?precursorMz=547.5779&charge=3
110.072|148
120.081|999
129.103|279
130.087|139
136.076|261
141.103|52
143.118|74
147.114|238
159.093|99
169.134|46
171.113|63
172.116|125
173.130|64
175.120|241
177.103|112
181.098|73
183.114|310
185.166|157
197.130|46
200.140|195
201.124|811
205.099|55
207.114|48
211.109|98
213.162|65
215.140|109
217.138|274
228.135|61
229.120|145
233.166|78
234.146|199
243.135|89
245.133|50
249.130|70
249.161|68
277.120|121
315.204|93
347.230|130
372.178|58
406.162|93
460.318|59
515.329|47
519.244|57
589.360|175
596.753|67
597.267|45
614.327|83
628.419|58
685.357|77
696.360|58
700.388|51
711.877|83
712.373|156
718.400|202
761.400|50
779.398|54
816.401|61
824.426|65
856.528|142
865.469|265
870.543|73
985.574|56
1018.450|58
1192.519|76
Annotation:
ion	m/z
Imm-H	110.072
Imm-F	120.081
y1	175.120
a2	217.138
b2	245.133
y10 2+	596.753
y5	685.357
y6	816.401
y8	1018.450
y10	1192.519
Possible sequences:
* MLGFSSSDMHELMR | 70%

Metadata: The digestion used trypsin. Dissociation method: HCD.